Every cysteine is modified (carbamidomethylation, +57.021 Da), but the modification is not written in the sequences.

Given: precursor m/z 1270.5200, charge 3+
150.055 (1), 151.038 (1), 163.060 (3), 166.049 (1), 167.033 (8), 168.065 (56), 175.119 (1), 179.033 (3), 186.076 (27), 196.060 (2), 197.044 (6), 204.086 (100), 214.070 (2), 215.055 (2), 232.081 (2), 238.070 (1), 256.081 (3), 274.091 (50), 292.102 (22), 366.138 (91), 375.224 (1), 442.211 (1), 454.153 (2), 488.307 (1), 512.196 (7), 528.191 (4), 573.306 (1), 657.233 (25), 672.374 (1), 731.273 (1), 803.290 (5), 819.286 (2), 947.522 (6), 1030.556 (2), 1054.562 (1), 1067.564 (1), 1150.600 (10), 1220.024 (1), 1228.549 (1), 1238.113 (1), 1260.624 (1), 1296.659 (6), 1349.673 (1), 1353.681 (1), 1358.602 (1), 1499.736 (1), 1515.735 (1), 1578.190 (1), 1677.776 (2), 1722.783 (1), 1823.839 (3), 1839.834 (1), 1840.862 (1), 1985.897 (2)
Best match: NMTLLVEK plus an N-glycan near 2862 Da; its composition is open (confidence 0.90)
Observed mass: 3808.538 Da
Fragment ions:
ox HexNAc-2H2O	168.07
ox HexNAc-H2O	186.08
ox HexNAc	204.09
ox NeuAc-H2O	274.09
ox NeuAc	292.10
ox HexHexNAc	366.14
y3	375.22
b4-H2O	442.21
y4	488.31
ox HexHexNAcFuc	512.20
ox Hex2HexNAc	528.19
b5	573.31
ox HexHexNAcNeuAc	657.23
b6	672.37
Y0	947.52
Y1	1150.60
Y1+Fuc	1296.66
Y2	1353.68
Y2+Fuc	1499.74
Y3	1515.74
Y4	1677.78
Y5	1839.83

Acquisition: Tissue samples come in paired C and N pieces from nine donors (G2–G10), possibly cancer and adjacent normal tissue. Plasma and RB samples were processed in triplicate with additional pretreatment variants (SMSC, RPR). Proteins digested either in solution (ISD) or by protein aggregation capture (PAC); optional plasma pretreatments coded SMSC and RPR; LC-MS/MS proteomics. The sample was digested using trypsin. Peptides were fragmented with HCD.